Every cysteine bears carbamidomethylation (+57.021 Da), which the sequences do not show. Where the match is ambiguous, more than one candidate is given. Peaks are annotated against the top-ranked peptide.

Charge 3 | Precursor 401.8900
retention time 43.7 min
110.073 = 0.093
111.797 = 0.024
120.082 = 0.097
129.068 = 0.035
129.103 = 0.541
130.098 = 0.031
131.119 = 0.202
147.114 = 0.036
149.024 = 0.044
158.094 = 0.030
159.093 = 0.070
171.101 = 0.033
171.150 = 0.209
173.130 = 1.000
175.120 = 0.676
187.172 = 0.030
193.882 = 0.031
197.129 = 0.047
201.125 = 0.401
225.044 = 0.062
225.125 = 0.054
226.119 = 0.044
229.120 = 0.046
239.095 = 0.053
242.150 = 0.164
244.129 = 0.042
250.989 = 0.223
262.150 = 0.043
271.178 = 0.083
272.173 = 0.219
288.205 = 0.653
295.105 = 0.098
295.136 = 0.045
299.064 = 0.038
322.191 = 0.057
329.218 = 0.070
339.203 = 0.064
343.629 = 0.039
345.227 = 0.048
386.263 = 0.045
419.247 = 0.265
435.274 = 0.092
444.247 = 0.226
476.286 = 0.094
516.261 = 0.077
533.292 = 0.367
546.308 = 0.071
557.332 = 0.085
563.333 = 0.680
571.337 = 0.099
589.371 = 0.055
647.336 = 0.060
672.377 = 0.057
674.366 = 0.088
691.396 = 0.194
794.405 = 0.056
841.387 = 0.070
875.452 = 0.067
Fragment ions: 175.120 is y1; 288.205 is y2; 419.247 is y3; 533.292 is y4; 647.336 is y5; 875.452 is y7; 201.125 is b2; 329.218 is b3; 444.247 is b4; 557.332 is b5; 158.094 is y1-NH3; 271.178 is y2-NH3; 516.261 is y4-NH3; 173.130 is a2; 229.120 is int(DI); 244.129 is int(KD)
ID: SLKDINNMIR
Estimated confidence: very strong
Chemical formula: C50H90N16O16S
Error: +3.3 ppm
Matched intensity: 49%
Bond coverage: 8 of 9
Protein match: Retinoblastoma-like protein 1 (RBL1, P28749)
Residues: 1013-1022
Neutral mass: 1202.648 Da

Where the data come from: Taxon: Homo sapiens. The proteins underwent trypsin digestion. MS2 fragmentation method: HCD.